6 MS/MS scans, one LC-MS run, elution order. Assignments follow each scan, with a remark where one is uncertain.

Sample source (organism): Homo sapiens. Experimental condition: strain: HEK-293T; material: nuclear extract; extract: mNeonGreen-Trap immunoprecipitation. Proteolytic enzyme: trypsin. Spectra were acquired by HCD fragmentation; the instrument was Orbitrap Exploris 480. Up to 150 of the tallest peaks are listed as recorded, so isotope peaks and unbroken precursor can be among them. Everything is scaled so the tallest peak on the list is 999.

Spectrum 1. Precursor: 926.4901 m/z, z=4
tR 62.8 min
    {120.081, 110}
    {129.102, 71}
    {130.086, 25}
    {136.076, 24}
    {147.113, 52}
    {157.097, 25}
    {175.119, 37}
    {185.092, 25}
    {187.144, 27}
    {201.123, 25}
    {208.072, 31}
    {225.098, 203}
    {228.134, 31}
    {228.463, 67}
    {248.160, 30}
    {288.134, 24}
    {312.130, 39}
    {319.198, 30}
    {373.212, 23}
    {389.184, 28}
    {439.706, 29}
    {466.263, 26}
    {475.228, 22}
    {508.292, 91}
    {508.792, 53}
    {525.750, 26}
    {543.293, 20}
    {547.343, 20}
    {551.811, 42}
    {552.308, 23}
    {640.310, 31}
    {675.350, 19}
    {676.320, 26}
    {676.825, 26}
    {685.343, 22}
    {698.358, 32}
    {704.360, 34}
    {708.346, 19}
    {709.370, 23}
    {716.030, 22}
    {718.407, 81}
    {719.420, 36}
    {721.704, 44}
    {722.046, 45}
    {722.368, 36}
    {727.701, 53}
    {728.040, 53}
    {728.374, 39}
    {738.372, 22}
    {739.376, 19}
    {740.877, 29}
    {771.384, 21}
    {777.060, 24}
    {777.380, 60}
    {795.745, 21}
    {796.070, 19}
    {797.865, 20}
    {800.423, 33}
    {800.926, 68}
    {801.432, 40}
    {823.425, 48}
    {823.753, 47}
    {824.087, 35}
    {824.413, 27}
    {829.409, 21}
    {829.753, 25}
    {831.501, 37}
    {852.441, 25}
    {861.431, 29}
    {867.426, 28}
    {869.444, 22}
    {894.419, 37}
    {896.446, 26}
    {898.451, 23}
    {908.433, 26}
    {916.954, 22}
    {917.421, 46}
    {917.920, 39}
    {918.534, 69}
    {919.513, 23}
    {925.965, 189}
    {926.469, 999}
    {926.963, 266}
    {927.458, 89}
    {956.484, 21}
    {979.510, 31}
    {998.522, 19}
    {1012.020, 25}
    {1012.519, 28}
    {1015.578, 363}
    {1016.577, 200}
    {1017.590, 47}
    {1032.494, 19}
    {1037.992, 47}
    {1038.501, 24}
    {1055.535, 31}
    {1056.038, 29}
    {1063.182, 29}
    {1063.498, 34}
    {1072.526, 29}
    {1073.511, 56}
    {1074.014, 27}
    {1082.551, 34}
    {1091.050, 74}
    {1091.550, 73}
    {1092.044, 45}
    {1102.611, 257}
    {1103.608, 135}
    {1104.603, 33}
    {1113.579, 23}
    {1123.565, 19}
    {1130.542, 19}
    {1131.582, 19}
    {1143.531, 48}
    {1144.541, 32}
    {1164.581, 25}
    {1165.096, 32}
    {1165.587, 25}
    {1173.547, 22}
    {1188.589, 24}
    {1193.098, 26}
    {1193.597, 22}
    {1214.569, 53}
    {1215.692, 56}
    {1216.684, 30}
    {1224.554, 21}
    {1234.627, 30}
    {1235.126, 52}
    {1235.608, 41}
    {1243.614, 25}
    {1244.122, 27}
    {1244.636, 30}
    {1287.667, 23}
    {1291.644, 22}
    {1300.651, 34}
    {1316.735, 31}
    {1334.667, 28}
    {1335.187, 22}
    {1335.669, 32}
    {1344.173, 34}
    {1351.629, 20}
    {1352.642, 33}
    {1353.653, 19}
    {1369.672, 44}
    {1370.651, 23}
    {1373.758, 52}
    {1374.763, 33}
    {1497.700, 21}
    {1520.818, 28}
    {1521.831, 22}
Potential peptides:
1. SHSLSQHTATSSKKPAFNLSAFGTLSPSLGNSSILK via the M+2 peak (secure, 99%)
Formula: C162H262N46O53
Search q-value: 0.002
Protein: Nuclear pore complex protein Nup153 (NUP153, P49790)
Position in protein: 215-250
Marked peaks: y10 (1015.578) | y11 (1102.611) | b2 (225.098) | y10 isotope (1016.577) | y11 isotope (1103.608) | imm. F (120.081) | y10++ (508.292) | y7 (718.407) | b21++ (1091.050) | b21++ isotope (1091.550) | y1-H2O (129.102) | y9 (918.534) | y12 (1215.692) | b21+++ isotope (728.040) | y10++ isotope (508.792) | b21+++ (727.701) | y1 (147.113) | y14 (1373.758) | b24-NH3++ (1235.126) | b21++ 2nd isotope (1092.044) | y11++ (551.811) | b3 (312.130) | b21+++ 2nd isotope (728.374) | y8 (831.501) | b21-NH3++ (1082.551) | b13 (1352.642) | y11 2nd isotope (1104.603) | y14 isotope (1374.763) | b20++ (1055.535) | y13 (1316.735) | b6 (640.310) | int NL (228.134) | b24-H2O++ (1234.627) | b14++ (740.877) | b8++ (439.706) | b20++ isotope (1056.038) | b7++ (389.184) | b19++ isotope (1012.519) | y15 (1520.818) | y3++ (187.144) | b24++ isotope (1244.122) | b10++ (525.750) | b23++ (1193.098) | int SP (185.092) | b24++ (1243.614) | y1-NH3 (130.086) | b22++ (1164.581) | b19++ (1012.020) | int SL (201.123) | int SP-CO (157.097) | b17++ (898.451) | y11++ isotope (552.308) | b23++ isotope (1193.597) | b9++ (475.228) | y15 isotope (1521.831) | b25-NH3++ (1291.644) | b26-NH3++ (1335.187) | b24+++ (829.409) | b23+++ (795.745) | b12 (1224.554) | y5 (547.343) | y11-NH3++ (543.293) | b13 isotope (1353.653) | b10-H2O (1032.494)

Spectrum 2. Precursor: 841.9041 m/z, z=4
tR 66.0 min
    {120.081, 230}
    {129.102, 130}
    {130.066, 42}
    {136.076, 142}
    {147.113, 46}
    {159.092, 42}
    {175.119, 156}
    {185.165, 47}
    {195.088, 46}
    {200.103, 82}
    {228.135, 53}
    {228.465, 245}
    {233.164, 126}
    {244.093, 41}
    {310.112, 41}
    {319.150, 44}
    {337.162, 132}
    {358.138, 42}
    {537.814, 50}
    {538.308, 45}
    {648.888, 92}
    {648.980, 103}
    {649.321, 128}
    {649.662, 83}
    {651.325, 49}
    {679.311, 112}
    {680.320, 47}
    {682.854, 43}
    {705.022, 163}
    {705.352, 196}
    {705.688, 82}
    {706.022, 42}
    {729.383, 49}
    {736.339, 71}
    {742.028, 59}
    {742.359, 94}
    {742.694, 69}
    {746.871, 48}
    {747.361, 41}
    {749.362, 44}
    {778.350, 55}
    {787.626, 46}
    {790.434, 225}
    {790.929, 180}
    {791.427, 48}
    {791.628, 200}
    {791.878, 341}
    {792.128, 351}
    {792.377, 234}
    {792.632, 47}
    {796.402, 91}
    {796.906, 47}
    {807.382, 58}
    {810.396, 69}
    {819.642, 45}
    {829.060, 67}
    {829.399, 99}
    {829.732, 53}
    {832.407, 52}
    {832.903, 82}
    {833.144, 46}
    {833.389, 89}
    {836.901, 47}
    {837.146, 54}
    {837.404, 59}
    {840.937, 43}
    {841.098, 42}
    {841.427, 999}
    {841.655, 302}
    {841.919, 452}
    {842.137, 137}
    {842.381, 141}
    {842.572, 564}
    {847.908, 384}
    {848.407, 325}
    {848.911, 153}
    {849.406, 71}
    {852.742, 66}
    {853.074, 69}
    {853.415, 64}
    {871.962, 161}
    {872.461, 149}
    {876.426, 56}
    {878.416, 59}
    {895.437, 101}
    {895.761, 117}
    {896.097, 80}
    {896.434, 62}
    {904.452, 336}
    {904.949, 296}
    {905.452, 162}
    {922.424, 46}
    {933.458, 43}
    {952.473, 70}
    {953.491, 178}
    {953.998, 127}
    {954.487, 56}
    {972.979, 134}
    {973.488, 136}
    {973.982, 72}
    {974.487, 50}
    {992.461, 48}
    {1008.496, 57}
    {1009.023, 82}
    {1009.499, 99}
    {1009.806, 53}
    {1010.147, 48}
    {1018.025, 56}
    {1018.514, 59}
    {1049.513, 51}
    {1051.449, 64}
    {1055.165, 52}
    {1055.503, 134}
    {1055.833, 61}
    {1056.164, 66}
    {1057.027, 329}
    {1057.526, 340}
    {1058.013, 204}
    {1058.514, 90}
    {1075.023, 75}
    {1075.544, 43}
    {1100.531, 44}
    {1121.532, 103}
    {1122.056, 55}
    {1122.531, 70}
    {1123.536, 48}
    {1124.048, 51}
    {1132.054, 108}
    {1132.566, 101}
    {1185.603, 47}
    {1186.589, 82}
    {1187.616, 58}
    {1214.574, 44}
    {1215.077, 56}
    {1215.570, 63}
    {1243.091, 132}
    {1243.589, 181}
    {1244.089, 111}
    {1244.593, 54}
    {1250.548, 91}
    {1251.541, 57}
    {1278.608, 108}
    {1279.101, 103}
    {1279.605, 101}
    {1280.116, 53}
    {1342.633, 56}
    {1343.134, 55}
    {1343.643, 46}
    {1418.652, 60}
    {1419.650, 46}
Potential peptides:
1. AQHGDGLGAAGGEEPAHICVECGEGFVQGAALRR via the M+2 peak (secure, 99%)
Formula: C140H220N46O47S2
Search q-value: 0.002
Protein: Zinc finger protein 787 (ZNF787, Q6DD87)
Position in protein: 301-334
Marked peaks: y16++ (847.908) | y32++++ 2nd isotope (792.128) | y32++++ isotope (791.878) | y20++ isotope (1057.526) | y17++ (904.452) | y20++ (1057.027) | y16++ isotope (848.407) | y17++ isotope (904.949) | y32++++ 3rd isotope (792.377) | imm. F (120.081) | y32++++ (791.628) | y20+++ isotope (705.352) | y24++ isotope (1243.589) | y20+++ (705.022) | y17++ 2nd isotope (905.452) | y1 (175.119) | y16++ 2nd isotope (848.911) | y18++ isotope (973.488) | y18++ (972.979) | y32+++ isotope (1055.503) | b3 (337.162) | y24++ (1243.091) | y18+++ isotope (649.321) | b7 (679.311) | y24++ 2nd isotope (1244.089) | y25++ (1278.608) | y25++ isotope (1279.101) | y21++ (1121.532) | y18+++ (648.980) | y27+++ (895.437) | y25++ 2nd isotope (1279.605) | y24+++ isotope (829.399) | y31+++ (1009.499) | y15++ (796.402) | b14 (1250.548) | y20+++ 2nd isotope (705.688) | b2 (200.103) | y18++ 2nd isotope (973.982) | b8 (736.339) | y16++ 3rd isotope (849.406) | y25+++ isotope (853.074) | y24+++ (829.060) | y25+++ (852.742) | y32+++ 3rd isotope (1056.164) | y25+++ 2nd isotope (853.415) | y23++ 2nd isotope (1215.570) | y32+++ 2nd isotope (1055.833) | b16 (1418.652) | b10 (878.416) | prec-NH3++++ isotope (837.404) | b9 (807.382) | b14 isotope (1251.541) | y19++ (1008.496) | y23++ isotope (1215.077) | y26+++ (876.426) | y27++ (1342.633) | b17++ (778.350) | y27++ isotope (1343.134) | y24++ 3rd isotope (1244.593) | prec-NH3++++ (837.146) | y25++ 3rd isotope (1280.116) | int VQ (228.135) | y24+++ 2nd isotope (829.732) | y32+++ (1055.165) | y10++ (537.814) | y18++ 3rd isotope (974.487) | a7 (651.325) | y14++ (746.871) | b12 (992.461) | y15++ isotope (796.906) | prec-H2O++++ (836.901) | b7 isotope (680.320) | b16 isotope (1419.650) | int HG (195.088) | y27++ 2nd isotope (1343.643) | y23++ (1214.574) | b3-H2O (319.150) | y20+++ 3rd isotope (706.022) | int HGD (310.112) | int GGE (244.093)

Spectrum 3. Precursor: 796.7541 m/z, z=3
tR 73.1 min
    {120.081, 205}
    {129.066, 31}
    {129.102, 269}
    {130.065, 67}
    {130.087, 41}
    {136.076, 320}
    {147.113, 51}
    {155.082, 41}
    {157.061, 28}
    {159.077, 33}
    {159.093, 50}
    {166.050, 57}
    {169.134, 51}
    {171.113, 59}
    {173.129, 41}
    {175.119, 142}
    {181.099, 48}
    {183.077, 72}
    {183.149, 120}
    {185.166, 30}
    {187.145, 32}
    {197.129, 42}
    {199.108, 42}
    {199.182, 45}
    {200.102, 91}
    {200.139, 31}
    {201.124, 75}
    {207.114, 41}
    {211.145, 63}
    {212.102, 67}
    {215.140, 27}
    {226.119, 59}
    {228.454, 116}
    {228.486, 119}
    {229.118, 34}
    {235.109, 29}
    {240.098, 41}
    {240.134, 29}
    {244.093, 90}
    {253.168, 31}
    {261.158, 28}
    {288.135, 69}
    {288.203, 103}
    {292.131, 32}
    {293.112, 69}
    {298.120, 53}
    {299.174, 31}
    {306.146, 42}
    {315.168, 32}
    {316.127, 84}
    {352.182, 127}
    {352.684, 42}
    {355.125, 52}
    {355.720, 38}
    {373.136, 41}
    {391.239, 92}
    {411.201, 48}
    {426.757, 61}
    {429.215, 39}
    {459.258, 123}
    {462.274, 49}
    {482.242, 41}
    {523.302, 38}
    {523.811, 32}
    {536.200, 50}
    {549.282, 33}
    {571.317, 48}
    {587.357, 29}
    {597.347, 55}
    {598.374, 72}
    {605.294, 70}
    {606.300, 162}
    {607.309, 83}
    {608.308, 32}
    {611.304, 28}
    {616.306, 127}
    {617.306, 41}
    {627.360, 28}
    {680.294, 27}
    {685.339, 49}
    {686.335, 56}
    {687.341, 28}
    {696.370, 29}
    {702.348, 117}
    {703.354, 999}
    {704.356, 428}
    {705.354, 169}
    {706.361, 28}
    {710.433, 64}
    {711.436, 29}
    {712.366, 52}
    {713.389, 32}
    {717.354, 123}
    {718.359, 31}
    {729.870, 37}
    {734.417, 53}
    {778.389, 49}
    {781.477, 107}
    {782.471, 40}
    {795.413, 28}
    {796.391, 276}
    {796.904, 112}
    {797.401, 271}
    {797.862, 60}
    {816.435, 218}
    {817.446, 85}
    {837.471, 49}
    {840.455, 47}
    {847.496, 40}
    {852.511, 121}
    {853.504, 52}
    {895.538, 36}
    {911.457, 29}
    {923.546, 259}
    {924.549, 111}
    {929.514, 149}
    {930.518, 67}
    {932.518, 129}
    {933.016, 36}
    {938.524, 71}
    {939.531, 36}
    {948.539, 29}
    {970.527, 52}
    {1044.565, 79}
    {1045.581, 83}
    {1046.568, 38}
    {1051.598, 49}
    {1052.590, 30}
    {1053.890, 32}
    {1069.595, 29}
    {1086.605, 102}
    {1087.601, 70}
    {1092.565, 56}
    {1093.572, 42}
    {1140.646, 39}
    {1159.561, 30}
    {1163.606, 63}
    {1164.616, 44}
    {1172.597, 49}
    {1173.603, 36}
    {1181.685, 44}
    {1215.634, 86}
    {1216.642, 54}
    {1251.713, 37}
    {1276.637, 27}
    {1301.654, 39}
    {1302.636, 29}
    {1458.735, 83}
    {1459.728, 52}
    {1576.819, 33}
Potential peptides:
1. RVVNQLAAAYEQDLLPGGCTLR via the M+1 peak (secure, 99%)
Formula: C103H171N31O32S
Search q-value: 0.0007
Protein: Mitochondrial disaggregase (CLPB, Q9H078)
Position in protein: 629-650
Marked peaks: y7 (703.354) | y7 isotope (704.356) | imm. Y (136.076) | b9 (923.546) | y8 (816.435) | b2-NH3++ (120.081) | y7 2nd isotope (705.354) | y6 (606.300) | y9 (929.514) | y1 (175.119) | y7++ (352.182) | b8 (852.511) | int LP-CO (183.149) | b9 isotope (924.549) | b7 (781.477) | y2 (288.203) | b10 (1086.605) | b7++ (391.239) | int QD (244.093) | b11 (1215.634) | b13 (1458.735) | y10 (1044.565) | int DL-CO (201.124) | b10 isotope (1087.601) | int YE (293.112) | y9 isotope (930.518) | int PGG (212.102) | b6 (710.433) | int LP (211.145) | b8++ (426.757) | y7-NH3 (686.335) | b5 (597.347) | b11 isotope (1216.642) | int EQD-H2O (355.125) | b13 isotope (1459.728) | int YEQD (536.200) | b9++ (462.274) | y7-H2O (685.339) | y11 (1172.597) | y7++ isotope (352.684) | int AAY (306.146) | int TL-H2O (197.129) | int PG (155.082) | int AY-CO (207.114) | int EQD (373.136) | y12 (1301.654) | b6++ (355.720) | b13++ (729.870) | y11 isotope (1173.603) | int DL (229.118) | y5 (549.282) | int TL-CO (187.145) | b5++ (299.174) | b6 isotope (711.436) | b10-NH3 (1069.595) | int AY (235.109) | y7 3rd isotope (706.361) | y7-NH3 isotope (687.341) | int TL (215.140)

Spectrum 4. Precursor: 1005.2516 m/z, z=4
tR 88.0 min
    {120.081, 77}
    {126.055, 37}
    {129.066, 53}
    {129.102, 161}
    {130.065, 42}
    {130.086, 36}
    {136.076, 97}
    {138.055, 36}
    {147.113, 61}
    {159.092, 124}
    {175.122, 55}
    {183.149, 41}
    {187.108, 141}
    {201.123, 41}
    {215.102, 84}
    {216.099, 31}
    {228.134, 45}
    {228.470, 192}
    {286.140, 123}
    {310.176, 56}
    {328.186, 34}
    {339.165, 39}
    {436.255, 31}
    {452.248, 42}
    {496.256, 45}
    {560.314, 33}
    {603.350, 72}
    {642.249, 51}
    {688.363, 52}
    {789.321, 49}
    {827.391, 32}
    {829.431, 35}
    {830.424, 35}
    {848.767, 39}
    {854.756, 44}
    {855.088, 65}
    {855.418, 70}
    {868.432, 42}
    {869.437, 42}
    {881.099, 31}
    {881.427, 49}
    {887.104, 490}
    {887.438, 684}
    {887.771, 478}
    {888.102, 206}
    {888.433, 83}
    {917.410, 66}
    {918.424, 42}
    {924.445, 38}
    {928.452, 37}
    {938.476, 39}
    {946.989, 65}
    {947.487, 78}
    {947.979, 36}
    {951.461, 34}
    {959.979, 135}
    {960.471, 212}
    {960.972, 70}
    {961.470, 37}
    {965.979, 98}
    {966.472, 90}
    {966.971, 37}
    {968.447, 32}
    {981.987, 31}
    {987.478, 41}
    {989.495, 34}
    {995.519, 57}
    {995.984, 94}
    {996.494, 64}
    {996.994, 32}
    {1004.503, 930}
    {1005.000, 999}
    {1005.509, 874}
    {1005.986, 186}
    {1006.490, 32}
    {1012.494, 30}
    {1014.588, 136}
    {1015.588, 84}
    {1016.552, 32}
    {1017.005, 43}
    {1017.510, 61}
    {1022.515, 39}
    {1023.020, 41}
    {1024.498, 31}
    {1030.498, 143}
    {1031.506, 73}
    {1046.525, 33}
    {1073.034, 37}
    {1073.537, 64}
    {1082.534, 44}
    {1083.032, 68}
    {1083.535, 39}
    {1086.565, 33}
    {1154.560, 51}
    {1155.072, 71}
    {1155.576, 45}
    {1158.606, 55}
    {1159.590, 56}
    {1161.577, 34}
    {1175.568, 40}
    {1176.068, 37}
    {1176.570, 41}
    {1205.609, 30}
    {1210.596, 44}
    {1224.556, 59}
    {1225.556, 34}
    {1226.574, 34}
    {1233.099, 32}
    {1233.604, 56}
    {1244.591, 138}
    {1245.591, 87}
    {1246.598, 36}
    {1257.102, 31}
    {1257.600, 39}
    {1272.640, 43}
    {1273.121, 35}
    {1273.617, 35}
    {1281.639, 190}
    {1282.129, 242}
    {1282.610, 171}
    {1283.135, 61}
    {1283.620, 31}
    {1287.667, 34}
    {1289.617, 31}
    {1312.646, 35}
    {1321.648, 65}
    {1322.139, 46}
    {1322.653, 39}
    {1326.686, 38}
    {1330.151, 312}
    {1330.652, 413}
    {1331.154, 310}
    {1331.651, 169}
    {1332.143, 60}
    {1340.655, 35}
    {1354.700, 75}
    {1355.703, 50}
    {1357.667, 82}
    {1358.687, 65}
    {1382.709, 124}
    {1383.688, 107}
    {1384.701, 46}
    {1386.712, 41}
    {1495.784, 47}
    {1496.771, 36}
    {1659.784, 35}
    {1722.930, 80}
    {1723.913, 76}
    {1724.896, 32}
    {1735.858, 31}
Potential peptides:
1. DVIKFPEWNDLPPGTSQENIPVRPVVMNSEMWYK via the M+2 peak (probable, 90%)
Formula: C183H275N45O53S2
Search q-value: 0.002
Protein: DEP domain-containing protein 1B (DEPDC1B, Q8WUY9)
Position in protein: 124-157
Marked peaks: y23+++ isotope (887.438) | y23+++ (887.104) | y23+++ 2nd isotope (887.771) | y23++ isotope (1330.652) | y23++ (1330.151) | y23++ 2nd isotope (1331.154) | y23+++ 3rd isotope (888.102) | y22++ (1281.639) | y23++ 3rd isotope (1331.651) | y1-H2O (129.102) | a2 (187.108) | b10 (1244.591) | imm. W (159.092) | imm. Y (136.076) | b10 isotope (1245.591) | b2 (215.102) | b11 (1357.667) | imm. F (120.081) | b5 (603.350) | y22+++ 2nd isotope (855.418) | y22+++ isotope (855.088) | y23-NH3++ (1321.648) | y1 (147.113) | y2 (310.176) | y21++ isotope (1233.604) | int PEWND (642.249) | y23-NH3++ isotope (1322.139) | y3 (496.256) | y22+++ (854.756) | y22-H2O++ (1272.640) | y14++ (868.432) | y24++ (1386.712) | y1-NH3 (130.086) | b10 2nd isotope (1246.598) | b11-NH3 (1340.655) | y22-NH3++ isotope (1273.617) | y22-NH3++ (1273.121) | b7 (829.431) | b3 (328.186) | b10-H2O (1226.574) | y17++ (1046.525) | y21++ (1233.099) | y14 (1735.858) | y16++ (981.987)

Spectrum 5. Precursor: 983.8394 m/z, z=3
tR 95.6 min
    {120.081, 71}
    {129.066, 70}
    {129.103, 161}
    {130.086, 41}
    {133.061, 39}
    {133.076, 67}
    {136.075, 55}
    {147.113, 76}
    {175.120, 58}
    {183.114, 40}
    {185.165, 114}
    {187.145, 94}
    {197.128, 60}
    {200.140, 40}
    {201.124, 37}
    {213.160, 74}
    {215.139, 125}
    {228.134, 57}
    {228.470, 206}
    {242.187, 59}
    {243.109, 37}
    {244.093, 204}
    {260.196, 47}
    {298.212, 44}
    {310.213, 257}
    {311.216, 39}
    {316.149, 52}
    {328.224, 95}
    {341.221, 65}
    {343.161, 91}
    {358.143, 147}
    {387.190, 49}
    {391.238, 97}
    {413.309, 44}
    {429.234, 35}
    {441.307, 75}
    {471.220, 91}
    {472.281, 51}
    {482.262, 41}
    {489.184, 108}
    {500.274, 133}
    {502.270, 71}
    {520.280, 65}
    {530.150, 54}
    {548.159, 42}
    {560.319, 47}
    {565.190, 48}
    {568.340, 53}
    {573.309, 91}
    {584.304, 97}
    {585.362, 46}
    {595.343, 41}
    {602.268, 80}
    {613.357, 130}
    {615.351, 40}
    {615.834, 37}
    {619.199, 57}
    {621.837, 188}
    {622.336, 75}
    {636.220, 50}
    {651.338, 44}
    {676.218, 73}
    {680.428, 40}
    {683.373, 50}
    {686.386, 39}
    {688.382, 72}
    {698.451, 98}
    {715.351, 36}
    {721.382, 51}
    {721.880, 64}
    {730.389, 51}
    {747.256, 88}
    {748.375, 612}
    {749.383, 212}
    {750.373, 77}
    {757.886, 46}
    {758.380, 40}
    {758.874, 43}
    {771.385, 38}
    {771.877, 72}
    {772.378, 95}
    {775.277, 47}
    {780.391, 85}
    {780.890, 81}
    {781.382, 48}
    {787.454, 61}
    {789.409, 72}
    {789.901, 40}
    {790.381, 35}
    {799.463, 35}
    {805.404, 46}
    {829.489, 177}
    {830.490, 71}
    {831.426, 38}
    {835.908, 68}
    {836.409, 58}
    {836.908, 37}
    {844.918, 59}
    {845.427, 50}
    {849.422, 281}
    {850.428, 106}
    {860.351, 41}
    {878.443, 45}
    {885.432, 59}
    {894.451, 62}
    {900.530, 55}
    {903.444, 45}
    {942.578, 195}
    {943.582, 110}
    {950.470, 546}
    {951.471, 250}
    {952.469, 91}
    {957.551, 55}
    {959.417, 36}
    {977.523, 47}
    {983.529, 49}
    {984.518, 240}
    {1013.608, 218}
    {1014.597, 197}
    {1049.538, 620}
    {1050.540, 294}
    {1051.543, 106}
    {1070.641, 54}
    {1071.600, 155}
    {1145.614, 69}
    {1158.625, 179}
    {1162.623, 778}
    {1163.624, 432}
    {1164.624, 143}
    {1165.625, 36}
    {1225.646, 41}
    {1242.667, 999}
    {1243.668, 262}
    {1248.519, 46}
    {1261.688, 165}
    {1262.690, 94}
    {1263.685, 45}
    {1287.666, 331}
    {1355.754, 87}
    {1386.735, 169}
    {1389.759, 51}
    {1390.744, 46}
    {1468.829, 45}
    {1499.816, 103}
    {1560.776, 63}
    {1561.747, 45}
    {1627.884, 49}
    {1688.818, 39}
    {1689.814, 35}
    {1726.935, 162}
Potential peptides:
1. LTLLKEM(ox)LAGCGAGT(-h2o)CQVIVTTPMEMLK (favoured, 70%)
2. LTLLKE(-h2o)M(ox)LAGCGAGTCQVIVTTPMEMLK (outside chance, 10%)
Marked peaks, taking the likeliest candidate: y10 (1162.623) | y9 (1049.538) | y6 (748.375) | y8 (950.470) | y10 isotope (1163.624) | y9 isotope (1050.540) | y7 (849.422) | b3-H2O (310.213) | y8 isotope (951.471) | y6 isotope (749.383) | y11 (1261.688) | y1-H2O (129.103) | int PME (358.143) | y10 2nd isotope (1164.624) | b2 (215.139) | int PMEM (489.184) | y7 isotope (850.428) | y9 2nd isotope (1051.543) | b6 (698.451) | y3 (391.238) | b16-NH3++ (772.378) | b3 (328.224) | y11 isotope (1262.690) | a2 (187.145) | y8 2nd isotope (952.469) | int PMEML (602.268) | y1 (147.113) | b4 (441.307) | b16-H2O++ (771.877) | y4-H2O (502.270) | b17-H2O++ (835.908) | int QVI (341.221) | y4 (520.280) | b18++ (894.451) | b2-H2O (197.128) | b17++ (844.918) | y2-H2O (242.187) | b17-H2O++ isotope (836.409) | y12 (1389.759) | b17++ isotope (845.427) | y2 (260.196) | y11 2nd isotope (1263.685) | y1-NH3 (130.086) | b17 (1688.818) | b3-H2O isotope (311.216) | b17-H2O++ 2nd isotope (836.908) | y10 3rd isotope (1165.625) | b17 isotope (1689.814)

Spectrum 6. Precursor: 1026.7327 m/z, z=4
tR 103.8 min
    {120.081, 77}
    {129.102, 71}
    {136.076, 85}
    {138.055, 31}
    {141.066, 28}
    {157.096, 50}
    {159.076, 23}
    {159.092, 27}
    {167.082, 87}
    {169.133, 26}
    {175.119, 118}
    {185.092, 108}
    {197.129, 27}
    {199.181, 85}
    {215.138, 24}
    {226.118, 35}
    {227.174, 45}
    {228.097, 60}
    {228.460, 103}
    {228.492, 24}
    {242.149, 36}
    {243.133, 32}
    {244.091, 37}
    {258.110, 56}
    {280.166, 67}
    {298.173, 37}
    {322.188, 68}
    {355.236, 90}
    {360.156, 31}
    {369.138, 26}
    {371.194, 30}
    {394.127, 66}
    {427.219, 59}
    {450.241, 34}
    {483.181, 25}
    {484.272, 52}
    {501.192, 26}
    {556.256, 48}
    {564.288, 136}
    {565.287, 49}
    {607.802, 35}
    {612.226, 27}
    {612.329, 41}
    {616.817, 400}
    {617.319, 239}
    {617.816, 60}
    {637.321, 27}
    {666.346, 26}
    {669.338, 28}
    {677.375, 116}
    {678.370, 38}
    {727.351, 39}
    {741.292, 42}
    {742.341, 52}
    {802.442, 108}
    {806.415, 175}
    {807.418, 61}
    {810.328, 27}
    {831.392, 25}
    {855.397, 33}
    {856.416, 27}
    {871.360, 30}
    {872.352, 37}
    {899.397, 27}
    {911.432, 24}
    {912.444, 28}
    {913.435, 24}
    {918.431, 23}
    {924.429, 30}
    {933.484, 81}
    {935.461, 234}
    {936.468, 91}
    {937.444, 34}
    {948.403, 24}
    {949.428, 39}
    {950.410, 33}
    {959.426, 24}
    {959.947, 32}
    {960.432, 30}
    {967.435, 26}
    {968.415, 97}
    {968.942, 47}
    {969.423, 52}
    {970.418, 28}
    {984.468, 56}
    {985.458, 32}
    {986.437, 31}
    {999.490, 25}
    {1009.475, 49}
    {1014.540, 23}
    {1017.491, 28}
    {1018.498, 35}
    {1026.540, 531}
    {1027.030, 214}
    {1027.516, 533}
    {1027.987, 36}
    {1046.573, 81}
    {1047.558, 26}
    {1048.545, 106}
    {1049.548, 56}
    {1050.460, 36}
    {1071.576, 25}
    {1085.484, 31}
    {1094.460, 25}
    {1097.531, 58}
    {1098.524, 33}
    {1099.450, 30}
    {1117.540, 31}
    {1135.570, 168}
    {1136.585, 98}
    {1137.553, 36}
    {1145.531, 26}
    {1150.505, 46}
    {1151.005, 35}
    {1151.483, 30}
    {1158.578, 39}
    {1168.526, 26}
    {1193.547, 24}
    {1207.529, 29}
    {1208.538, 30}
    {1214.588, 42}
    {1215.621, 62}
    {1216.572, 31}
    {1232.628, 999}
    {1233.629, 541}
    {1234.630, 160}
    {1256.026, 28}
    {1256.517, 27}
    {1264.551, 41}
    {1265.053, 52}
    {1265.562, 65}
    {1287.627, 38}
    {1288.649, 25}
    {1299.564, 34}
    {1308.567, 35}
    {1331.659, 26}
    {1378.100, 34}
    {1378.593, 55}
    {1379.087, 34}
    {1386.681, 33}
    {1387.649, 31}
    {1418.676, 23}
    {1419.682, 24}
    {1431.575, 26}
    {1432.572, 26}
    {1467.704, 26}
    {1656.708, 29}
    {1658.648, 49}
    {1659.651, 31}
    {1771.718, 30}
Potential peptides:
1. LLQEQDQELCEILCM(ox)PHYD(-h2o)IDSASVPSLEELNQFR (outside chance, 35%)
2. LLQEQDQELCE(-h2o)ILCM(ox)PHYDIDSASVPSLEELNQFR (outside chance, 25%)
3. LLQEQDQELCEILCM(ox)PHYDID(-h2o)SASVPSLEELNQFR (outside chance, 5%)
Marked peaks, taking the likeliest candidate: y10 (1232.628) | y10 isotope (1233.629) | y10++ (616.817) | y10++ isotope (617.319) | y7 (935.461) | y6 (806.415) | y9 (1135.570) | y10 2nd isotope (1234.630) | y4 (564.288) | y1 (175.119) | y5 (677.375) | int PS (185.092) | y8 (1048.545) | y7 isotope (936.468) | b3 (355.236) | int PS-H2O (167.082) | a2 (199.181) | imm. Y (136.076) | imm. F (120.081) | y2 (322.188) | int PSL-H2O (280.166) | b21++ 2nd isotope (1265.562) | y10-NH3 (1215.621) | y6 isotope (807.418) | y10++ 2nd isotope (617.816) | int PSLE (427.219) | b9 (1097.531) | y8 isotope (1049.548) | int QE (258.110) | b8 (984.468) | b24-H2O++ isotope (1378.593) | b21++ isotope (1265.053) | b4 (484.272) | int PS-CO (157.096) | y4 isotope (565.287) | b19++ (1150.505) | b2 (227.174) | y21-H2O++ (1214.588) | b5 (612.329) | b21++ (1264.551) | b6 (727.351) | int QD (244.091) | int PSL (298.173) | int LQ (242.149) | b19++ isotope (1151.005) | y10-H2O++ (607.802) | b24-H2O++ (1378.100) | b22-NH3++ (1299.564) | y3 (450.241) | b24-H2O++ 2nd isotope (1379.087) | int EL (243.133) | int LQE (371.194) | y31+++ (1207.529) | b21-NH3++ (1256.026) | int SA-H2O (141.066) | int VP (197.129) | b21-NH3++ isotope (1256.517) | y11++ (666.346) | int QEQD (501.192) | b8-NH3 (967.435) | int VP-CO (169.133) | int EL-CO (215.138) | y7-NH3 (918.431) | int SA (159.076)